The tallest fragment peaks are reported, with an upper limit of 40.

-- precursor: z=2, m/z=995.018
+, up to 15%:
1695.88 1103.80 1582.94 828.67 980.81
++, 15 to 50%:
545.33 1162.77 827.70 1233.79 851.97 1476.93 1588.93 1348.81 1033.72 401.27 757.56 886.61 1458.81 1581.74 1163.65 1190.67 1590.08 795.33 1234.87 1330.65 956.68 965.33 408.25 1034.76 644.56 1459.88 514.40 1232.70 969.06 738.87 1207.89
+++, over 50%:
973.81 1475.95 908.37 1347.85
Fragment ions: y3 = 408.25 | y4 = 545.33 | y5 = 644.56 | y6 = 757.56 | y7 = 886.61 | y8 = 1033.72 | y9 = 1162.77 | y10 = 1233.79 | y11 = 1347.85 | y12 = 1475.95 | y13 = 1588.93 | y13++ = 795.33 | y15++ = 908.37 | b3 = 401.27 | b4 = 514.40 | b7 = 827.70 | b8 = 956.68 | b9 = 1103.80 | b10 = 1232.70 | b14 = 1695.88 | y12-NH3 = 1458.81 | b7 isotope = 828.67 | y8 isotope = 1034.76 | y9 isotope = 1163.65 | y10 isotope = 1234.87 | y11 isotope = 1348.81 | y12-NH3 isotope = 1459.88 | y12 isotope = 1476.93 | y13 isotope = 1590.08
Top candidate: [Carbamyl]-MILIQNAEFELVHNFK
Probability: 90%
PTMs: carbamylation on the N-terminus
Elemental formula: C91H141N23O25S
Calculated mass: 1988.0190 Da
Intensity explained: 75%
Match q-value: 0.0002
Source protein: Putative antitoxin YutD (yutD, O32127)
Taxon: Bacillus subtilis
Order taken from the database: F15-K16

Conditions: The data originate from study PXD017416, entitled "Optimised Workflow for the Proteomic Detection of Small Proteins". The sample comes from Bacillus subtilis subsp. subtilis str. 168. Recorded for this sample: strain: 168 trp+; material: cells; extract: Lys-C digest; method: LTQ Orbitrap Elite, CID. For these spectra the fragmentation method was CID. Low-resolution MS/MS; allow 0.5 m/z on fragment masses.